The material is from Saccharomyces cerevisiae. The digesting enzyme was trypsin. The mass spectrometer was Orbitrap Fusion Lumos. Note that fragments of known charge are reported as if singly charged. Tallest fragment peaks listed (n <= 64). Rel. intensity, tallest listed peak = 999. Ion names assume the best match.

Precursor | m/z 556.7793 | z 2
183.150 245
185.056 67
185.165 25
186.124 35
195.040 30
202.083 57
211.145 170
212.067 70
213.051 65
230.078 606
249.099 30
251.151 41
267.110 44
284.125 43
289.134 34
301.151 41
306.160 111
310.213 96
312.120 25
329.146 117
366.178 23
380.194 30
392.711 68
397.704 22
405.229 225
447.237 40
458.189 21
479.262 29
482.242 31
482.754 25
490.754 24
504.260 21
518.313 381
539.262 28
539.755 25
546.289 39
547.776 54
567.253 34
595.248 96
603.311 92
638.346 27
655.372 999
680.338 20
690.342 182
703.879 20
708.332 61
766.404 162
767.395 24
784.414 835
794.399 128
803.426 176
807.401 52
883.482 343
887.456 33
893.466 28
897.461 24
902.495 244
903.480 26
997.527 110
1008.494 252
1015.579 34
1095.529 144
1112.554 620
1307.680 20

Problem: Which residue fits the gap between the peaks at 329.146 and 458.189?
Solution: Subtraction gives 129.043, which matches the residue mass of glutamate (E) (129.043).

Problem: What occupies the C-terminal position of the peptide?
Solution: Arginine, written R.

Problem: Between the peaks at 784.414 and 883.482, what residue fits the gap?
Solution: Here the gap is 99.068, a match for valine (V) with its residue mass of 99.068.

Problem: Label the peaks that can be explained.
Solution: 306.160 -> y2 +MR, 405.229 -> y3 +V, 518.313 -> y4 +L, 655.372 -> y5 +H, 784.414 -> y6 +E, 392.711 -> y6++, 883.482 -> y7 +V, 997.527 -> y8 +N, 230.078 -> b2 +DN, 329.146 -> b3 +V, 458.189 -> b4 +E, 595.248 -> b5 +H, 708.332 -> b6 +L, 807.401 -> b7 +V, 289.134 -> y2-NH3, 638.346 -> y5-NH3, 766.404 -> y6-H2O, 767.395 -> y6-NH3, 490.754 -> y8-NH3++, 212.067 -> b2-H2O, 213.051 -> b2-NH3, 312.120 -> b3-NH3, 202.083 -> a2, 301.151 -> a3, 567.253 -> a5, 680.338 -> a6, 547.776 -> parent-H2O++, 1112.554 -> parent, 249.099 -> internal-EH-H2O, 251.151 -> internal-HL, 267.110 -> internal-EH, 366.178 -> internal-VEH, 380.194 -> internal-EHL, 479.262 -> internal-VEHL

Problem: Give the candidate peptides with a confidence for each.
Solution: DNVEHLVMR (prob. 99%)

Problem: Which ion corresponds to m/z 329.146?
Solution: It is b3 at m/z 329.146: the first 3 residues (DNV), charge 1+.

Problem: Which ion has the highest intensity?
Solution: Assignment for m/z 655.372: y5, i.e. the last 5 residues (HLVMR), charge 1+.

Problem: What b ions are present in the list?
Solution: b2, b3, b4, b5, b6 and b7.